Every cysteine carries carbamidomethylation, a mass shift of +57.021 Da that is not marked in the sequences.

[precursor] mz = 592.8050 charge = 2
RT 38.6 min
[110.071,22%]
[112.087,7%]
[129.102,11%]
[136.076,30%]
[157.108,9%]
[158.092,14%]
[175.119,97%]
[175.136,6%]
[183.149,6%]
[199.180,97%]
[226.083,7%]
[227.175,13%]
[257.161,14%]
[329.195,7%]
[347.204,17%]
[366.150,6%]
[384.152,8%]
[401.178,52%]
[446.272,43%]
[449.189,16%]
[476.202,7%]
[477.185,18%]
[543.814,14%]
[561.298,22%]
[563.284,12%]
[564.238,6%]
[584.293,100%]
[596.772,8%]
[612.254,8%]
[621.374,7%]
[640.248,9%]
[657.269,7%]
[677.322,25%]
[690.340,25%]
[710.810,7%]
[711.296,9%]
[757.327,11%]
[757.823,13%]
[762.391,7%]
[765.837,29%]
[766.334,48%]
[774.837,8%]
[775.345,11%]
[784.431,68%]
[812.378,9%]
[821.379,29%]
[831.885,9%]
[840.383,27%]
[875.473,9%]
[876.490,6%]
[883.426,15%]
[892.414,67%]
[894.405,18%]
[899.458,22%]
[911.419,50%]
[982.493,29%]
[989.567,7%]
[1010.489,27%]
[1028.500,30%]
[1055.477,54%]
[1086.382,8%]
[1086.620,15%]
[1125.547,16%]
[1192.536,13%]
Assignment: REDYLYAVR
How sure: almost certain, 99%
Mods: none
Precursor mass error: -2.6 ppm
Explained intensity: 45%
Bonds covered: 8 of 8
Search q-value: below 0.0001
Measured neutral mass: 1183.595 Da
Peak identities: y1 (175.12), y5 (621.37), y6 (784.43), y7 (899.46), y8 (1028.50), b3 (401.18), b4 (564.24), b5 (677.32), b6 (840.38), b7 (911.42), b8 (1010.49), y1-H2O (157.11), y1-NH3 (158.09), y2-NH3 (257.16), b3-NH3 (384.15), a7 (883.43), a8 (982.49), precursor-NH3²⁺ (584.29), imm(R-NH3) (112.09), imm(Y) (136.08)

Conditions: Source species: Homo sapiens. Proteins were digested with trypsin. The mass spectrometer was Orbitrap Fusion Lumos.